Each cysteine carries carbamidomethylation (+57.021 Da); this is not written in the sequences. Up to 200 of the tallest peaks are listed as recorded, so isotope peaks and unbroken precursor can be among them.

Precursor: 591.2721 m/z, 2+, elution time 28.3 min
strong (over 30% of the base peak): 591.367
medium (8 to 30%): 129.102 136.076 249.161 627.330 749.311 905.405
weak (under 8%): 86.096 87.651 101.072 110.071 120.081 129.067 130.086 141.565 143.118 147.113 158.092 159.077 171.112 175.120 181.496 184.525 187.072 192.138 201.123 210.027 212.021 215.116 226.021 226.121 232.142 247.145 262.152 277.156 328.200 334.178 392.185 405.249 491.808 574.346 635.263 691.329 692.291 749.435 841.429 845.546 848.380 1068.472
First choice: LYGVGGGCADGR
Probability correct: 0.99
Modified residues: only the fixed ones
Chemical formula: C48H76N16O17S
Calculated monoisotopic mass: 1180.5295 Da
Mass error: +0.1 ppm
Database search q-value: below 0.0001
Neutral mass: 1180.530 Da
Residues whose order the peaks leave open: G7-D10
Identified fragments: 86.096 is imm. L/I | 136.076 is imm. Y | 158.092 is y1-NH3 | 159.077 is AD-CO internal | 175.120 is y1 | 187.072 is AD internal | 215.116 is y2-NH3 | 232.142 is y2 | 249.161 is a2 | 277.156 is b2 | 334.178 is b3 | 635.263 is y6 | 692.291 is y7 | 749.311 is y8 | 848.380 is y9 | 905.405 is y10 | 1068.472 is y11

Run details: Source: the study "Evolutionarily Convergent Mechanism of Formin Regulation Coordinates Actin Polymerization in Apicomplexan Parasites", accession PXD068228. Sample species: Toxoplasma gondii ME49. The sample: strain: ME49; extract: in-gel tryptic digest. The protease here was trypsin. Instrument used: Orbitrap Eclipse.